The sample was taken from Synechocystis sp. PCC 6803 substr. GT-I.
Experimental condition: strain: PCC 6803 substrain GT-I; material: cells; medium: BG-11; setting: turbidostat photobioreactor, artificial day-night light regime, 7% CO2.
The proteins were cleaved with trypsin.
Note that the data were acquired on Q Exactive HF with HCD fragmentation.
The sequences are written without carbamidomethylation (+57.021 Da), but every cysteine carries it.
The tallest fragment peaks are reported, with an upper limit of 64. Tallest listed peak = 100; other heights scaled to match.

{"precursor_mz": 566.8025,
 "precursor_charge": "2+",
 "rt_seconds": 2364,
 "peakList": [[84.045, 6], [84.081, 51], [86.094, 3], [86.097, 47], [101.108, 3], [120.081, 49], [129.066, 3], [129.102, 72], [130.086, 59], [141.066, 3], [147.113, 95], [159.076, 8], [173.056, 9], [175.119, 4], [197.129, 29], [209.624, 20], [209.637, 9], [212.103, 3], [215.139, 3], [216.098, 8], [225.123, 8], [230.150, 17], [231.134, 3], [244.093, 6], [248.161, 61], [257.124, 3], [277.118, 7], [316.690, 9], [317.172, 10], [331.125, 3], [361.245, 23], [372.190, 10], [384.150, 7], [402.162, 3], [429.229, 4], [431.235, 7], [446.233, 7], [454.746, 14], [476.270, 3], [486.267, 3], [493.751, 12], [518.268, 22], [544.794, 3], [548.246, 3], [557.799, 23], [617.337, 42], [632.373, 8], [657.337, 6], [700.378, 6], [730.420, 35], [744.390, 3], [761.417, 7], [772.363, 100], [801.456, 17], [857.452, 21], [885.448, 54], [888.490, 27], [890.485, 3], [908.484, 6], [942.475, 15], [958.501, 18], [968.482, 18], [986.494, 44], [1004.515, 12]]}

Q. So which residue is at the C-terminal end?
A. K = lysine.

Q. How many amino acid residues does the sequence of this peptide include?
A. The peptide is 9 residues long.

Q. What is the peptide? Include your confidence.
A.
- (-17.03)-QIFERDITK (confidence 99%)

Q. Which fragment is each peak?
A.
y1: 147.113
y2: 248.161
y3: 361.245
y4: 476.270
y5: 632.373
y5^2+: 316.690
y6: 761.417
y7: 908.484
y7^2+: 454.746
b2: 225.123
b3: 372.190
b5: 657.337
b6: 772.363
b7: 885.448
b8: 986.494
b8^2+: 493.751
y1-18: 129.102
y1-17: 130.086
y2-18: 230.150
y2-17: 231.134
y6-17: 744.390
y7-17^2+: 446.233
b8-18: 968.482
a1: 84.045
a2: 197.129
a7: 857.452
a8: 958.501
parent-18^2+: 557.799
int IT: 215.139
int FE: 277.118
int RDIT: 486.267
int FERD: 548.246
imm K-17: 84.081
imm L/I: 86.097
imm K: 101.108
imm F: 120.081

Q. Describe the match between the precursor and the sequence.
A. Theoretical m/z 566.8035; mass error -1.7 ppm.

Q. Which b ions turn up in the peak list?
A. b2, b3, b5, b6, b7 and b8.